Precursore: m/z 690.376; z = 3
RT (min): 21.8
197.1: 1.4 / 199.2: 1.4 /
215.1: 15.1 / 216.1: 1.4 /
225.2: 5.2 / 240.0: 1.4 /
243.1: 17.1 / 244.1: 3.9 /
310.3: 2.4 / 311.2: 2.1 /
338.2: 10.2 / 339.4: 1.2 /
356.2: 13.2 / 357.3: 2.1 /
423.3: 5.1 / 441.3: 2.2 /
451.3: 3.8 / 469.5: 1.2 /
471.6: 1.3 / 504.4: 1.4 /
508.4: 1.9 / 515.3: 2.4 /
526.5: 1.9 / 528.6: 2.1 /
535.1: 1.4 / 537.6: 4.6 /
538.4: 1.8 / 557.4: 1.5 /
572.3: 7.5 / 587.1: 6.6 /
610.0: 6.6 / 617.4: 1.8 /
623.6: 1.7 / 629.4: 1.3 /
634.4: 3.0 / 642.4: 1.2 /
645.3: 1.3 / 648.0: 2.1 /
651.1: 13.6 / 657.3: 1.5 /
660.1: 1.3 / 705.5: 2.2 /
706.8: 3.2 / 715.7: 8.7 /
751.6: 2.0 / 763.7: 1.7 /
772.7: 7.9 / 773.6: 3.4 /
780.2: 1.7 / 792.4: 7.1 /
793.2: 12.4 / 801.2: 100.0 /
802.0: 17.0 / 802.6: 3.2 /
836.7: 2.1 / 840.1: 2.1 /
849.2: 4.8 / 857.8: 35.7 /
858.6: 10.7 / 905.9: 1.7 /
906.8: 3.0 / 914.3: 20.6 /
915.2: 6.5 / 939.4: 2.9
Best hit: ELLIGNEKVSSGHATTTRR [near certain, 99%]
Formula: C86H149N29O30; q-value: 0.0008; Precursor neutral mass: 2068.106 Da; Order not fixed by the main ion series: E1-L2, G5-N6, K8-V9, S10-H13, T15-R19
Peak identities: 215.1 = a2, 225.2 = b2-18, 243.1 = b2, 338.2 = b3-18, 356.2 = b3, 357.3 = b3 iso1, 451.3 = b4-18, 537.6 = y10^2, 634.4 = y5, 651.1 = y12^2, 705.5 = y6, 715.7 = y13^2, 801.2 = y15^2, 857.8 = y16^2, 914.3 = y17^2

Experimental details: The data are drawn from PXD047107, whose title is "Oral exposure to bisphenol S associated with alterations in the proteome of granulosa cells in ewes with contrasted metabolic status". Biological source: Ovis aries. Sample conditions: strain: Ile-de-France; material: granulosa cells from preovulatory follicles; fraction: gel band 2. Proteins were digested with trypsin. Tandem mass spectra were obtained on LTQ Orbitrap Velos. Fragment tolerance: 0.5 m/z.